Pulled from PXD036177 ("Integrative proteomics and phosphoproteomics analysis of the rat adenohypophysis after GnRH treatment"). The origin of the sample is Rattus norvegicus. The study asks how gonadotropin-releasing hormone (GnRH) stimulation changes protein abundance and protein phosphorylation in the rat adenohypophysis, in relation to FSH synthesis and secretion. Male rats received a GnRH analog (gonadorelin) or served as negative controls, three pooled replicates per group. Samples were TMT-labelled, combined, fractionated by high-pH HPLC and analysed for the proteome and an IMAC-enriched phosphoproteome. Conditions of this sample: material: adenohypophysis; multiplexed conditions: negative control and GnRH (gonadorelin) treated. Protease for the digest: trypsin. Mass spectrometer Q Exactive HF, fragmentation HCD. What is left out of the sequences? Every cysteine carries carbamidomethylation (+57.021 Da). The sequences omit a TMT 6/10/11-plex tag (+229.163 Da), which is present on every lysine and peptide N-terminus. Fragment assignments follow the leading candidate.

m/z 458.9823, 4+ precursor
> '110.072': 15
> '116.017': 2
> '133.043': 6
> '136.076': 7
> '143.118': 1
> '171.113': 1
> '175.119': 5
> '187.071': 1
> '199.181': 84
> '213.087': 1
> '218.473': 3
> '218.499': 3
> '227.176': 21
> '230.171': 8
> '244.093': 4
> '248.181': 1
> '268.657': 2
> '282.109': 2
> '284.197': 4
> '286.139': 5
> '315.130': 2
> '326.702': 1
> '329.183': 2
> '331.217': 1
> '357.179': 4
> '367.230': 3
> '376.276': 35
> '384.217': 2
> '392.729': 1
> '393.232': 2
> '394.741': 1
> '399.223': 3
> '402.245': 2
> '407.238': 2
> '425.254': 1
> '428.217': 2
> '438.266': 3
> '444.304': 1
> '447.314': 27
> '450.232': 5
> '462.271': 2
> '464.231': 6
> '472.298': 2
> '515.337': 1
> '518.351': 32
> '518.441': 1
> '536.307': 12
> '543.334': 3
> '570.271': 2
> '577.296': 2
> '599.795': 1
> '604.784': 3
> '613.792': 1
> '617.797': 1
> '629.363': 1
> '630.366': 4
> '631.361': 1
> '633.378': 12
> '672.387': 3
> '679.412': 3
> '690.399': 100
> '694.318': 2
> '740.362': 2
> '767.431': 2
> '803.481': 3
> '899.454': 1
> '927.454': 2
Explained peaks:
376.276: y1
536.307: y2
268.657: y2(2+)
331.217: b1
444.304: b2
515.337: b3
630.366: b4
767.431: b5
384.217: b5(2+)
927.454: b6
464.231: b6(2+)
570.271: b8(2+)
613.792: b9(2+)
604.784: b9-H2O(2+)
110.072: imm H
133.043: imm C(cam)
230.171: tag ion
Match: TIADHCPDSACK [99%]
Modifications: only the fixed ones
Monoisotopic mass: 1831.8962 Da
Mass error: +2.1 ppm
Share of listed intensity explained: 22%
Bonds covered: 10 of 11
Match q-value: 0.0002